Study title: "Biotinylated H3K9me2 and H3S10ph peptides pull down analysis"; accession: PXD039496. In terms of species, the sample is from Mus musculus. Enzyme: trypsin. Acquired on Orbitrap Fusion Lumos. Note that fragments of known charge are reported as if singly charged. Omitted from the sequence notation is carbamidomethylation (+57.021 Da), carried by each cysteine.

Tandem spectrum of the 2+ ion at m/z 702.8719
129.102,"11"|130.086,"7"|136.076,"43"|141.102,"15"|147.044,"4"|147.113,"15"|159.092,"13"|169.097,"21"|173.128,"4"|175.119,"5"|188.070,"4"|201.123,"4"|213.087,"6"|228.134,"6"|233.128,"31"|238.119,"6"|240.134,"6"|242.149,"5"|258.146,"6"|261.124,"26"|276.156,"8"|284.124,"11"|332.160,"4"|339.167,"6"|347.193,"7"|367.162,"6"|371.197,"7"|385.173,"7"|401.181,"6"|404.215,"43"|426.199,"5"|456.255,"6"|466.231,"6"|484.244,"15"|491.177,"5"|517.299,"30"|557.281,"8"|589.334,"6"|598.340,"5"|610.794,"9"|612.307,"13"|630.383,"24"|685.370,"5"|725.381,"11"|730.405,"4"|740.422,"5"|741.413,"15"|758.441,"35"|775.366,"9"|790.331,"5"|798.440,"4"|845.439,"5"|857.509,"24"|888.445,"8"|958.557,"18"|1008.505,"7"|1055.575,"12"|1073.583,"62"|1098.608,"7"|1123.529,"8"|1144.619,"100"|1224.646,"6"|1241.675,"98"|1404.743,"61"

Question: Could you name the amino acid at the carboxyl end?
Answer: Lysine, symbol K.

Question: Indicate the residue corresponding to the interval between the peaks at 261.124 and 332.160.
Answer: Gap of 71.036 observed, consistent with residue mass 71.037 for alanine (A).

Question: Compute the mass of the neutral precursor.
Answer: 1403.729 Da = 2 × (m/z − 1.00728).

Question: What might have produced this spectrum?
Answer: YPAS(fo)TVQILGAEK
Assignment confidence: fairly high
Not ruled out: YPAST(fo)VQILGAEK - very low

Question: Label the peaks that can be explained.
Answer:
mz,ion
129.102,y1-H2O
130.086,y1-NH3
136.076,Y immonium
141.102,internal-PA-CO
147.113,y1
169.097,internal-PA
173.128,internal-TV-CO
201.123,internal-TV
228.134,internal-VQ
233.128,a2
242.149,internal-QI
258.146,y2-H2O
261.124,b2
276.156,y2
284.124,internal-PAS(fo)
332.160,b3
347.193,y3
385.173,internal-PAS(fo)T
404.215,y4
484.244,internal-PAS(fo)TV
517.299,y5
630.383,y6
741.413,y7-NH3
758.441,y7
775.366,b7
857.509,y8
888.445,b8
958.557,y9
1055.575,y10-H2O
1073.583,y10
1144.619,y11
1224.646,y12-NH3
1241.675,y12
1404.743,precursor

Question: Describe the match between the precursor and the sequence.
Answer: With a calculated m/z of 702.8721, the error comes to -0.3 ppm.

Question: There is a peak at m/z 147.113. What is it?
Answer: That peak, m/z 147.113, is y1: the last residue (K), charge 1+.

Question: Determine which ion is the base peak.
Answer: The peak at m/z 1144.619 comes from y11, that is, the last 11 residues (ASTVQILGAEK), charge 1+.

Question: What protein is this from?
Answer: Nucleolar protein 56 (Nop56, Q9D6Z1), residues 321 to 333.